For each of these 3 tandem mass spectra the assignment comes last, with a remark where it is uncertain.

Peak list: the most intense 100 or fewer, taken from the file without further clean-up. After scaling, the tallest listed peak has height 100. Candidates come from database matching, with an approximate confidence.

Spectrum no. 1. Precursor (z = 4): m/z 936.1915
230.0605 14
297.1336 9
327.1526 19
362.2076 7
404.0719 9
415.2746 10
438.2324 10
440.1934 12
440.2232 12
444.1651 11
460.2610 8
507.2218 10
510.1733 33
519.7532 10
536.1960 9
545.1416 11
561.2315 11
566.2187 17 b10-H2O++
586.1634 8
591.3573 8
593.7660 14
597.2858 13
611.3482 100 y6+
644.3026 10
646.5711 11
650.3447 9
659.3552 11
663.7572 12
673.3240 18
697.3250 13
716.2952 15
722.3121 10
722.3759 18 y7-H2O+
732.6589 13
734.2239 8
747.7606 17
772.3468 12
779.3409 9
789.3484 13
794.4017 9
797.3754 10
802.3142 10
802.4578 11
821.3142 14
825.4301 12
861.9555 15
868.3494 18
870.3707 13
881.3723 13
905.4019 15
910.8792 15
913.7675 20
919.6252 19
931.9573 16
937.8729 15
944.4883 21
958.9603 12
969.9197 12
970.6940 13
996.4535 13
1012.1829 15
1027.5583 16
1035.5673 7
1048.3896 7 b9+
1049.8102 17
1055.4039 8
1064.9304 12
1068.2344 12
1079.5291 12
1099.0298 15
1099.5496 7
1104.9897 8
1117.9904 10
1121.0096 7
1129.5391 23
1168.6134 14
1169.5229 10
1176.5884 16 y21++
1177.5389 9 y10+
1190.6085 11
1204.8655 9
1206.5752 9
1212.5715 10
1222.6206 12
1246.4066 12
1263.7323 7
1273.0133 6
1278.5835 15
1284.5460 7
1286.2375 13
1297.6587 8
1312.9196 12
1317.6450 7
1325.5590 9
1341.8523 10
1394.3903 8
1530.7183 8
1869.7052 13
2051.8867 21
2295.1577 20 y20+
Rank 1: IGC(cam)GSHFC(cam)ETLQGVEEANIHLLVC(cam)NYEPPGNVK [uncertain]
Observed mass: 3740.737 Da

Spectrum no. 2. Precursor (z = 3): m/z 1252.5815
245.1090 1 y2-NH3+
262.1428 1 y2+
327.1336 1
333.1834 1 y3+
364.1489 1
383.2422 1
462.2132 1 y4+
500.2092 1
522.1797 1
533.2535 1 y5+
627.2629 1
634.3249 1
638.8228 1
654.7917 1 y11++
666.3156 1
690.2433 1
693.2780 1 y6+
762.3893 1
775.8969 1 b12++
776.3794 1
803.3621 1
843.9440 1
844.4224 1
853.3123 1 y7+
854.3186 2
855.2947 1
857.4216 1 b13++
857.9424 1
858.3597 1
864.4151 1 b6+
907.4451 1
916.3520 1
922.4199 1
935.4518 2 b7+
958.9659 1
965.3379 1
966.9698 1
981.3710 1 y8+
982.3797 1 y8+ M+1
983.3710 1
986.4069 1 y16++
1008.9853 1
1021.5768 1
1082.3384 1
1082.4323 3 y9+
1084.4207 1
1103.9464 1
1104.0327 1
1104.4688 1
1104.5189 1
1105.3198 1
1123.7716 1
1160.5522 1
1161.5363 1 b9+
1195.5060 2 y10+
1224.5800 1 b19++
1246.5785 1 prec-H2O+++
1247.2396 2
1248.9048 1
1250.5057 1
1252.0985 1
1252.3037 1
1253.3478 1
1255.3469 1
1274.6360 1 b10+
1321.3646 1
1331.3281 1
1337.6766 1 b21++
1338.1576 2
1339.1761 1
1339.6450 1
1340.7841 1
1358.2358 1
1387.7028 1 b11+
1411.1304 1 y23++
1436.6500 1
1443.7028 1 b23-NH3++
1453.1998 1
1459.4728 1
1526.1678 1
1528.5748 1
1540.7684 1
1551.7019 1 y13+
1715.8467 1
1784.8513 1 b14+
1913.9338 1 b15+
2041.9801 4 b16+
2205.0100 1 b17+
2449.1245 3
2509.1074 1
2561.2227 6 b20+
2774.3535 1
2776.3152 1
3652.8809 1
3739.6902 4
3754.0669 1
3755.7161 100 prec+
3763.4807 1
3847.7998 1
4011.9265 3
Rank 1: RHPYFYAPELLYYAEQYNEILTQC(cam)C(cam)AEADK [probable]
PTMs: carbamidomethylation on C24 and carbamidomethylation on C25
Calculated monoisotopic mass: 3754.7072 Da
Error: +4.1 ppm
Observed mass: 3754.723 Da

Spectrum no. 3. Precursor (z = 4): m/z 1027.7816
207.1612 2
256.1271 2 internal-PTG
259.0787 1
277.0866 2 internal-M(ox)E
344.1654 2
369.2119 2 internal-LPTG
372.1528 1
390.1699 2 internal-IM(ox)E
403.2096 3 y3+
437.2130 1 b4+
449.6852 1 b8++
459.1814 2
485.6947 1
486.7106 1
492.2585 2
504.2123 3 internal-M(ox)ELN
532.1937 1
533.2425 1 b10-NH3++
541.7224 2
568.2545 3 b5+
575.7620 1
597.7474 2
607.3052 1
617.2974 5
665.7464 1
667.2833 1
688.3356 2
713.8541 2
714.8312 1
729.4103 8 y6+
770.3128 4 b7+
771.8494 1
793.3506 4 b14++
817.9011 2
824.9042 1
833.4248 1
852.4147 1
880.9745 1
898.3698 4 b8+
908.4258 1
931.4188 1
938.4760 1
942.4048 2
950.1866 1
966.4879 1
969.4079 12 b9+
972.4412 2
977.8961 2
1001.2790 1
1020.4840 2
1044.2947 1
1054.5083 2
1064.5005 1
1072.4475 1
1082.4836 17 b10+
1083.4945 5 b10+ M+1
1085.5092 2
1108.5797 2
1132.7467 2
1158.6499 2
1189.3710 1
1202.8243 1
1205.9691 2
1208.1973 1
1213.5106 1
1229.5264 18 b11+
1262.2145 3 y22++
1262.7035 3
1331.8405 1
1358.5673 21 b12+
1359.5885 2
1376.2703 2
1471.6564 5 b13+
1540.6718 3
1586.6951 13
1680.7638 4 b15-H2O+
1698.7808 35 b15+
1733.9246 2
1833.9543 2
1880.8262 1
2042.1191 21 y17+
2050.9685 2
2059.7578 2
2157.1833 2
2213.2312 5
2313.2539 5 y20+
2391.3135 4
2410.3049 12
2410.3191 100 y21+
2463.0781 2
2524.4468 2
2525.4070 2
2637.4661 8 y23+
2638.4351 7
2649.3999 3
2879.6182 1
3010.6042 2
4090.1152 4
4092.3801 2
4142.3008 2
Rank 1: HLEGMSDQAIM(ox)ELNLPTGIPIVYELDQNLKPTKPMR [probable]
PTMs: oxidation on M11
Calculated monoisotopic mass: 4107.0843 Da
Error: +3.2 ppm
Observed mass: 4107.097 Da

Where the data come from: Organism: Mus musculus. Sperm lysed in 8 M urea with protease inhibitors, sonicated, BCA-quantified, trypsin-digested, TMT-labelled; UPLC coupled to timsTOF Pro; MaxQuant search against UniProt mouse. The protease used was trypsin. Measured on timsTOF Pro. Charge deconvolution was applied to those fragments whose charge was readable.